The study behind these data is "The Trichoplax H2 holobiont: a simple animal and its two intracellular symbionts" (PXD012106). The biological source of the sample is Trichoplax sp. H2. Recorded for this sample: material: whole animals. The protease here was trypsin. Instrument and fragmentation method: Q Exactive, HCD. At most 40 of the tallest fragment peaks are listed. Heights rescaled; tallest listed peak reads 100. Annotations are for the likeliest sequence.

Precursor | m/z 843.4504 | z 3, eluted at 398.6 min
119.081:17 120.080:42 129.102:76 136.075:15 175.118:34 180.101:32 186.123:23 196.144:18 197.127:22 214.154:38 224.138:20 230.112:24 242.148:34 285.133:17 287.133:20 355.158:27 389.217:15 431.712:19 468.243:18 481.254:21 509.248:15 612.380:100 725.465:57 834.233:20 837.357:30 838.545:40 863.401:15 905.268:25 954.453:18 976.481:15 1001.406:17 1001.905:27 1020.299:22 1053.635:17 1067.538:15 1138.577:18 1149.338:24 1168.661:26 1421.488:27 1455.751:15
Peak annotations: 175.118 (y1 +R); 612.380 (y5); 725.465 (y6 +L); 838.545 (y7 +I); 1053.635 (y9 +SQ); 1168.661 (y10 +D); 197.127 (b2-CH4SO); 287.133 (internal-QSA)
Candidates, best first:
1. LM[+15.9949]SDKEQIQSAIDSQILPNLIR | probable
Modifications: oxidation on M2; Chemical formula: C108H186N30O37S; Theoretical neutral mass: 2527.3316 Da; Mass error: -0.9 ppm; Explained intensity: 29%; Cleavages seen: 6 of 21; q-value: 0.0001; Protein match: Importin subunit alpha (TRIADDRAFT_56212, B3RXH6); Protein positions: 360-381; Order not shown by the fragments: L1-I12, S14-Q15, P18-I21